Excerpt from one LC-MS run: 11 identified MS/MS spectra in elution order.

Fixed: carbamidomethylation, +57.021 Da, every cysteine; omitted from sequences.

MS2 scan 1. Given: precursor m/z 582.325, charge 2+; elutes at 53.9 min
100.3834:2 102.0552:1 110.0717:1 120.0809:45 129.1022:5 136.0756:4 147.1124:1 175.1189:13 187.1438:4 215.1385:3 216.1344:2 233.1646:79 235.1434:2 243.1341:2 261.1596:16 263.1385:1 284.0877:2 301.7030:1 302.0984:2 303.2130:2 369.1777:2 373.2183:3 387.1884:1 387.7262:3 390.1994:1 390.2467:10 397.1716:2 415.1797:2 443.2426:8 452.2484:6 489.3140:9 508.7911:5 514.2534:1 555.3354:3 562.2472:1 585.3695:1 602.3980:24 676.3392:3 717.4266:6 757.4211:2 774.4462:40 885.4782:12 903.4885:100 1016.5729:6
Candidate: FIEGDLVSKR [secure, 99%]
Molecular formula: C52H86N14O16
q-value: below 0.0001
Order taken from the database: none
Peak assignments:
imm(E) 102.0552
imm(F) 120.0809
y1 175.1189
internal-IE-CO 215.1385
internal-SK 216.1344
a2 233.1646
internal-IE 243.1341
b2 261.1596
internal-EGD-H2O 284.0877
y5²⁺ 301.7030
internal-EGD 302.0984
y2 303.2130
y3-NH3 373.2183
y7²⁺ 387.7262
b3 390.1994
y3 390.2467
internal-IEGD 415.1797
y8-H2O²⁺ 443.2426
y8²⁺ 452.2484
y4 489.3140
y9²⁺ 508.7911
b5 562.2472
y5-NH3 585.3695
y5 602.3980
y6 717.4266
y7-NH3 757.4211
y7 774.4462
y8-H2O 885.4782
y8 903.4885
y9 1016.5729

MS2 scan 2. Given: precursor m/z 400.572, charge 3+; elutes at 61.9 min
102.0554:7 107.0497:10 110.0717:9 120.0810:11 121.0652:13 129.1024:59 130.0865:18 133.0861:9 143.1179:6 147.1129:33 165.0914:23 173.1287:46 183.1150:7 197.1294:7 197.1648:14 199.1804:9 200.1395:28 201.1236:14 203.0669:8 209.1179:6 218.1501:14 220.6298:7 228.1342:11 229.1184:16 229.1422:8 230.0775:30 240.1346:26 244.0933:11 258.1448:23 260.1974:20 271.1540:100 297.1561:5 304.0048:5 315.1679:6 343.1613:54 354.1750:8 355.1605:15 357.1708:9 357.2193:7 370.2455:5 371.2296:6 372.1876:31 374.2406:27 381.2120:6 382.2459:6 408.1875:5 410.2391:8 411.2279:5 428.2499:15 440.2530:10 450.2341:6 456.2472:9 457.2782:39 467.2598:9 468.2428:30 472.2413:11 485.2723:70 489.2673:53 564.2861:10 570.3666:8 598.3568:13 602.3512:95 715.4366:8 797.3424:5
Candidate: KENILIDNLK [secure, 99%]
Molecular formula: C53H94N14O17
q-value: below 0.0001
Order taken from the database: K1-E2
Peak assignments:
imm(E) 102.0554
y1-H2O 129.1024
y1-NH3 130.0865
y1 147.1129
internal-NI-CO 200.1395
internal-ID-CO 201.1236
internal-NI 228.1342
internal-ID 229.1184
internal-DN 230.0775
b2-H2O 240.1346
internal-EN 244.0933
b2 258.1448
y2 260.1974
internal-IDN 343.1613
b3-H2O 354.1750
b3-NH3 355.1605
b3 372.1876
y3 374.2406
internal-LIDN 456.2472
a4 457.2782
b4-H2O 467.2598
b4-NH3 468.2428
y4-NH3 472.2413
b4 485.2723
y4 489.2673
b5 598.3568
y5 602.3512
y6 715.4366

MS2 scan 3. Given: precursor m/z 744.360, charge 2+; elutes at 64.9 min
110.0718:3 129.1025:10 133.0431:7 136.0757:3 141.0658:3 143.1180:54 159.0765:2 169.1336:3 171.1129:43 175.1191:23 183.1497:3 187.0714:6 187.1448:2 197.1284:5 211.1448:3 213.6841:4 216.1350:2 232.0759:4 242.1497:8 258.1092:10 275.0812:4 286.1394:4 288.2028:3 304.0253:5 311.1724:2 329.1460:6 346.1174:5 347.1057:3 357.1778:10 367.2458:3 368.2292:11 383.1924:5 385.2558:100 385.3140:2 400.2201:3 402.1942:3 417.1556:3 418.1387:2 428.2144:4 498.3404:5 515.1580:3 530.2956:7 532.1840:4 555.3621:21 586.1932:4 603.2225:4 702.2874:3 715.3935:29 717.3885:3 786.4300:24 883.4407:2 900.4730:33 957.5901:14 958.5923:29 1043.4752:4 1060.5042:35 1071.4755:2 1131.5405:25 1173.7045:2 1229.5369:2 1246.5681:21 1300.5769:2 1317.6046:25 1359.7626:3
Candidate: AVADACNACGIPIR [secure, 99%]
Molecular formula: C60H102N20O20S2
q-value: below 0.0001
Order taken from the database: A1-V2
Peak assignments:
imm(C(cam)) 133.0431
a2 143.1180
internal-AD-CO 159.0765
b2 171.1129
y1 175.1191
internal-IP-CO 183.1497
internal-AD 187.0714
internal-IP 211.1448
internal-AC 232.0759
b3 242.1497
internal-ADA 258.1092
internal-CN 275.0812
internal-VAD 286.1394
y2 288.2028
internal-ACN 346.1174
b4 357.1778
y3-H2O 367.2458
y3-NH3 368.2292
y3 385.2558
a5 400.2201
internal-ACNA 417.1556
internal-ADAC 418.1387
b5 428.2144
y4 498.3404
y5 555.3621
b7 702.2874
y6 715.3935
y7 786.4300
y8-NH3 883.4407
y8 900.4730
y9-NH3 1043.4752
y9 1060.5042
y10 1131.5405
y11-NH3 1229.5369
y11 1246.5681
y12-NH3 1300.5769
y12 1317.6046

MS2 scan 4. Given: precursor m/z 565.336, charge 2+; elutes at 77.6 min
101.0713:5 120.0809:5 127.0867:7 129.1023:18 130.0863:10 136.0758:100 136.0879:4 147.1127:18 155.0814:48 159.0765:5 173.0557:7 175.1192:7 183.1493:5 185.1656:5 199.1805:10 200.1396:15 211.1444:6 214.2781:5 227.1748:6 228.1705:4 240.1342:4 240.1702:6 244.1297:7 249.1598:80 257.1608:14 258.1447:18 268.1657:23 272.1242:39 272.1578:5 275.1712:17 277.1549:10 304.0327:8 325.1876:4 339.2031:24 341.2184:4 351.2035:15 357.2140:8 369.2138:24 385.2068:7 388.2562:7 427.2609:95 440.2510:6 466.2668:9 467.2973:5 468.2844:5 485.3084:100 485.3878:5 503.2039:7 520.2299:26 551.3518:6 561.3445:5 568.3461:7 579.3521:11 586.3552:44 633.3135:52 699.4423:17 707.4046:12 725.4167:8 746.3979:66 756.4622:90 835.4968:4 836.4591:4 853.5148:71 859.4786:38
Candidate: LYPGITPLQK [secure, 99%]
Molecular formula: C54H88N12O14
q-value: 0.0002
Order taken from the database: L1-Y2
Peak assignments:
imm(Q) 101.0713
internal-PG-CO 127.0867
y1-H2O 129.1023
y1-NH3 130.0863
imm(Y) 136.0758
y1 147.1127
internal-PG 155.0814
internal-PL-CO 183.1493
internal-PL 211.1444
a2 249.1598
y2-H2O 257.1608
y2-NH3 258.1447
internal-PGI 268.1657
y2 275.1712
b2 277.1549
internal-PLQ 339.2031
y6-H2O²⁺ 341.2184
internal-PGIT 369.2138
y3 388.2562
y8²⁺ 427.2609
internal-TPLQ 440.2510
internal-PGITP 466.2668
y4-H2O 467.2973
y4-NH3 468.2844
y4 485.3084
y5-H2O 568.3461
internal-PGITPL 579.3521
y5 586.3552
y6 699.4423
y7 756.4622
y8-H2O 835.4968
y8 853.5148
Apparently also in the isolation window: DGVILINCAR [z=2] - b2 173.0557, y1 175.1192, b3 272.1242, b4 385.2068, y4 520.2299, y5 633.3135, b7 725.4167, y6 746.3979, y7 859.4786

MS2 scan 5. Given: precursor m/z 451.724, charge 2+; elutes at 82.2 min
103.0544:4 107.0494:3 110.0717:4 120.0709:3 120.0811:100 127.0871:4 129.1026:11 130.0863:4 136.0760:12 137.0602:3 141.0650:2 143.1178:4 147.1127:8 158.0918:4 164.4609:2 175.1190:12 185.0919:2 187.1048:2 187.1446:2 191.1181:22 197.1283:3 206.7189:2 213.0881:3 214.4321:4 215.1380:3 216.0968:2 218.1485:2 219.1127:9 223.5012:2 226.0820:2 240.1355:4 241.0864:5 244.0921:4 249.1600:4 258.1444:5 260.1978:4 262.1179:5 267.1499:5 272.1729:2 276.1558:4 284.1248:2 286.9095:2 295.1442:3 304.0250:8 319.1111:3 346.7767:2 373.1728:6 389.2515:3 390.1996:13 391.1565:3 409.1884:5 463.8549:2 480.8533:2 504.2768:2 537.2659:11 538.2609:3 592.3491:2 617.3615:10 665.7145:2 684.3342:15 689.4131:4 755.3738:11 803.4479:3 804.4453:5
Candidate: FAFFNEK [secure, 99%]
Molecular formula: C45H59N9O11
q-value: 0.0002
Order taken from the database: none
Peak assignments:
imm(F) 120.0811
y1-H2O 129.1026
y1-NH3 130.0863
y1 147.1127
a2 191.1181
internal-NE-CO 216.0968
b2 219.1127
internal-NE-H2O 226.0820
internal-NE 244.0921
y2-H2O 258.1444
internal-FN 262.1179
internal-FF-CO 267.1499
y2 276.1558
internal-FF 295.1442
y3-NH3 373.1728
y3 390.1996
internal-FFN 409.1884
y4 537.2659
y5 684.3342
y6 755.3738

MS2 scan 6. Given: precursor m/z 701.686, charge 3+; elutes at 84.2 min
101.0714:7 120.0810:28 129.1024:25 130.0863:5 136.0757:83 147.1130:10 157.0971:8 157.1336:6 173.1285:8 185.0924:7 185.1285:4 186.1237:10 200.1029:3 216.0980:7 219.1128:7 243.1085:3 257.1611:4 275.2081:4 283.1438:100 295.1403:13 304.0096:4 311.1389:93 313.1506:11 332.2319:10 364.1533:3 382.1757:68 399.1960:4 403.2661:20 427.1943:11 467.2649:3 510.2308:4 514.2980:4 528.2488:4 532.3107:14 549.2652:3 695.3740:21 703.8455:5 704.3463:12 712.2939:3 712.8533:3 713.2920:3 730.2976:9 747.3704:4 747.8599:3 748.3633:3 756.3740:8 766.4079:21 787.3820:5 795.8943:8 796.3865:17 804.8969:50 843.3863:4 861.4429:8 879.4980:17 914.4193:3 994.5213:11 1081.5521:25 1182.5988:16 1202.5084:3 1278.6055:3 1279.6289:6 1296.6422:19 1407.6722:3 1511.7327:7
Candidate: YFALPSQNTSDLAYEAGKK [secure, 99%]
Molecular formula: C95H143N23O31
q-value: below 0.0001
Order taken from the database: Y1-F2
Peak assignments:
imm(Q) 101.0714
imm(F) 120.0810
y1-H2O 129.1024
y1-NH3 130.0863
imm(Y) 136.0757
y1 147.1130
internal-PS-CO 157.0971
internal-AL-CO 157.1336
internal-PS 185.0924
internal-AL 185.1285
internal-GK 186.1237
internal-SQ 216.0980
internal-FA 219.1128
internal-QN 243.1085
internal-AGK 257.1611
y2 275.2081
a2 283.1438
internal-PSQ-H2O 295.1403
b2 311.1389
internal-PSQ 313.1506
y3 332.2319
internal-AYE 364.1533
b3 382.1757
y4 403.2661
internal-PSQN 427.1943
y5-H2O 514.2980
y5 532.3107
y6 695.3740
y13-H2O²⁺ 703.8455
y13-NH3²⁺ 704.3463
y13²⁺ 712.8533
y14-H2O²⁺ 747.3704
y14-NH3²⁺ 747.8599
y14-NH3²⁺+i 748.3633
y14²⁺ 756.3740
y7 766.4079
y15-H2O²⁺ 795.8943
y15-NH3²⁺ 796.3865
y15²⁺ 804.8969
y16²⁺ 861.4429
y8 879.4980
y9 994.5213
y10 1081.5521
y11 1182.5988
y12 1296.6422
y13-NH3 1407.6722
y14 1511.7327

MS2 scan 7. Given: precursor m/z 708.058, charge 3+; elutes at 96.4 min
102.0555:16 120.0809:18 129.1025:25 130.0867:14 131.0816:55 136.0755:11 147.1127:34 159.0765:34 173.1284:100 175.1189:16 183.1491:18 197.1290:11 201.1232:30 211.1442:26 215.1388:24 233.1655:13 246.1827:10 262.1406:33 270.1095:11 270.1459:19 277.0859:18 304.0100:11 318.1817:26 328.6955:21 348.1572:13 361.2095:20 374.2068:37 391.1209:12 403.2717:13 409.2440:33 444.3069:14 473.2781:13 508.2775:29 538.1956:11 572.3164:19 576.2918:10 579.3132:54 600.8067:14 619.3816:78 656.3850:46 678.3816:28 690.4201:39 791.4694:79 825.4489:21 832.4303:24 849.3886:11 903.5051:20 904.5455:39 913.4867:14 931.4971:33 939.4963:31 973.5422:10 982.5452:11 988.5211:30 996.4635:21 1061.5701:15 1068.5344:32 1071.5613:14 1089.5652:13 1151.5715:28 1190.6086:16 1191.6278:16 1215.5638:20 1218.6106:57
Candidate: SASGLRPYVGTEITAPIYVK [secure, 99%]
Molecular formula: C97H156N24O29
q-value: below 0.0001
Order taken from the database: S1-A2, S3-R6, P7-Y8, P16-I17
Peak assignments:
imm(E) 102.0555
y1-H2O 129.1025
y1-NH3 130.0867
a2 131.0816
imm(Y) 136.0755
y1 147.1127
b2 159.0765
internal-PI-CO 183.1491
internal-IT-H2O 197.1290
internal-PI 211.1442
internal-IT 215.1388
y2 246.1827
internal-TAP 270.1459
internal-PIY 374.2068
y3 409.2440
internal-PIYV 473.2781
b6 572.3164
b12-H2O²⁺ 600.8067
y5 619.3816
y6 690.4201
y7 791.4694
b8 832.4303
a9 903.5051
y8 904.5455
b9-H2O 913.4867
b9 931.4971
y18-H2O²⁺ 973.5422
y18²⁺ 982.5452
b10 988.5211
a11 1061.5701
b11-H2O 1071.5613
b11 1089.5652
a12 1190.6086
b12 1218.6106
Apparently also in the isolation window: TVM(ox)ENFVAFVDK [z=2] - b2 201.1232, y2 262.1406, b3 348.1572, y3 361.2095, y4 508.2775, y5 579.3132, y6 678.3816, y7 825.4489, y8 939.4963, y9 1068.5344, y10 1215.5638

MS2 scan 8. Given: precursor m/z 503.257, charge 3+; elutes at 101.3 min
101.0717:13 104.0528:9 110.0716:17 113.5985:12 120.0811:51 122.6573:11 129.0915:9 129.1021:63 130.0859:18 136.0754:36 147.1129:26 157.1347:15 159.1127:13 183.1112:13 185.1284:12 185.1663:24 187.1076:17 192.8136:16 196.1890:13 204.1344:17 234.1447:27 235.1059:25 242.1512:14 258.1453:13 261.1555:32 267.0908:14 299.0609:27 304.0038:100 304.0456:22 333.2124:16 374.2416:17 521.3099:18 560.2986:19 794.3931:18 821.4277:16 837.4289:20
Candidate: NAEGLSVGMQFIGGK [probable, 90%]
Molecular formula: C65H106N18O21S
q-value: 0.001
Order taken from the database: N1-V7, G8-Q10
Peak assignments:
imm(Q) 101.0717
imm(M) 104.0528
imm(F) 120.0811
y1-H2O 129.1021
y1-NH3 130.0859
y1 147.1129
y2-NH3 187.1076
y2 204.1344
internal-GLS 258.1453
y3 261.1555
y4 374.2416
y5 521.3099
y11-NH3²⁺ 560.2986
y8 837.4289

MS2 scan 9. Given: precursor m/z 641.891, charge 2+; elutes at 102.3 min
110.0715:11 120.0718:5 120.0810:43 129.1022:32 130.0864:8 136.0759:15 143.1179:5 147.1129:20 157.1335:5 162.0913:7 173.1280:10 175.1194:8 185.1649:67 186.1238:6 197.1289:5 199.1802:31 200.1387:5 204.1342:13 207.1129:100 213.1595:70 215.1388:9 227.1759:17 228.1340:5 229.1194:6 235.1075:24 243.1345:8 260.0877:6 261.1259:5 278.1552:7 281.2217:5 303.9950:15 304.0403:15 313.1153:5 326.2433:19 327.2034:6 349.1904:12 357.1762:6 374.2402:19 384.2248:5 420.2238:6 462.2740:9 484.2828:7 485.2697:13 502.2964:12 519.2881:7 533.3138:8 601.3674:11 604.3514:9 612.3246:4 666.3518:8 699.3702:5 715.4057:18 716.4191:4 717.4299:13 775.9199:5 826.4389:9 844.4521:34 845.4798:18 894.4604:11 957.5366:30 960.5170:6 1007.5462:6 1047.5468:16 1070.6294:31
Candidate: VLLLENVQGLGK [secure, 99%]
Molecular formula: C58H103N15O17
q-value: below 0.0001
Order taken from the database: V1-L2, G9-L10
Peak assignments:
y1-H2O 129.1022
y1-NH3 130.0864
y1 147.1129
a2 185.1649
y2-H2O 186.1238
y2 204.1342
b2 213.1595
internal-GLG 228.1340
b3 326.2433
internal-LEN 357.1762
y4 374.2402
y5-NH3 485.2697
y5 502.2964
y6 601.3674
y7 715.4057
y8-H2O 826.4389
y8 844.4521
y9 957.5366
y10 1070.6294

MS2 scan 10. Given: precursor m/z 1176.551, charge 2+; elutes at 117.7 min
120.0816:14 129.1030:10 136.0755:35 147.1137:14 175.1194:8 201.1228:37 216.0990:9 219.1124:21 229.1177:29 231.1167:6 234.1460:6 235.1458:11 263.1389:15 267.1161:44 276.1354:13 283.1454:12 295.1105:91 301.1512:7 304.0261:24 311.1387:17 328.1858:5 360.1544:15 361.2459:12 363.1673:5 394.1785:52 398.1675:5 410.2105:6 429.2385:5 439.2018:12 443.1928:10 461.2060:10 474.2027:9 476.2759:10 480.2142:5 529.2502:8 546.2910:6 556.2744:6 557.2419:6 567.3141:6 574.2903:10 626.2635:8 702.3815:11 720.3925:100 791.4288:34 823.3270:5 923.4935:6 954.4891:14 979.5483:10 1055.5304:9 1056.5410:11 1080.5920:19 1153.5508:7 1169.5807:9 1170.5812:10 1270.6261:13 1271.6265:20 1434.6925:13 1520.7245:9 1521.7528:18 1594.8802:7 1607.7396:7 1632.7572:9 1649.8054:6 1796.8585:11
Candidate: YMVYFQSYTNTYAPFDTLK [secure, 99%]
Molecular formula: C112H154N22O32S
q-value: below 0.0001
Order taken from the database: Y1-M2, F5-Q6, S7-Y8, P14-F15, T17-L18
Peak assignments:
imm(F) 120.0816
y1-H2O 129.1030
imm(Y) 136.0755
y1 147.1137
internal-QS 216.0990
internal-MV 231.1167
internal-VY-CO 235.1458
internal-VY 263.1389
a2 267.1161
internal-FQ 276.1354
internal-YF-CO 283.1454
b2 295.1105
internal-YF 311.1387
internal-PFD 360.1544
y3 361.2459
internal-FQS 363.1673
b3 394.1785
internal-PFDT 461.2060
y4 476.2759
a4 529.2502
b4 557.2419
internal-PFDTL 574.2903
y6-H2O 702.3815
y6 720.3925
y7 791.4288
y8 954.4891
y9 1055.5304
y9+i 1056.5410
y10 1169.5807
y10+i 1170.5812
y11 1270.6261
y11+i 1271.6265
y13 1520.7245

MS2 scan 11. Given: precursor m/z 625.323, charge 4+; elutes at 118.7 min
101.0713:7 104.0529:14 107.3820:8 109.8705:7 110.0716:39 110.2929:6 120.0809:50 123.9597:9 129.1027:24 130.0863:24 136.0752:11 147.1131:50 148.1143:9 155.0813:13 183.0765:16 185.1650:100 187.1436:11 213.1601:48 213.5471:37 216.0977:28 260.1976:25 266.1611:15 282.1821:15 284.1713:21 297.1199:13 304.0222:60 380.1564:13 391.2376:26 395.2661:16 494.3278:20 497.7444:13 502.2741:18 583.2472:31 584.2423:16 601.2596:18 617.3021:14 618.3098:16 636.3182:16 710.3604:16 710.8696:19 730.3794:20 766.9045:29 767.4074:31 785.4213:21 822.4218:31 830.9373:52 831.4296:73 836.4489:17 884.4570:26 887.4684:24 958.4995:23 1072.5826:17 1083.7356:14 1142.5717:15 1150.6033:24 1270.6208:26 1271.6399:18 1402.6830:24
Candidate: EANTNALNTFLTHLEVIDFAHK [probable, 90%]
Molecular formula: C112H172N30O35
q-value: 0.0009
Order taken from the database: E1-A6, L7-T9, F10-L14, E15-V16, F19-A20
Peak assignments:
imm(H) 110.0716
imm(F) 120.0809
y1-H2O 129.1027
y1-NH3 130.0863
y1 147.1131
y1+i 148.1143
b2-H2O 183.0765
y2-H2O 266.1611
y2 284.1713
b3-H2O 297.1199
y4 502.2741
b6-H2O 583.2472
b6-NH3 584.2423
b6 601.2596
y5 617.3021
y6 730.3794
y13²⁺ 785.4213
y15-NH3²⁺ 884.4570
y8 958.4995

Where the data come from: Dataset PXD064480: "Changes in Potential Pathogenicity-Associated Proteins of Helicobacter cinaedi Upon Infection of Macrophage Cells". Organism: Helicobacter cinaedi CCUG 18818 = ATCC BAA-847. Recorded for this sample: strain: ATCC BAA-847. Proteins were subjected to digestion with trypsin. Measured on Q Exactive HF.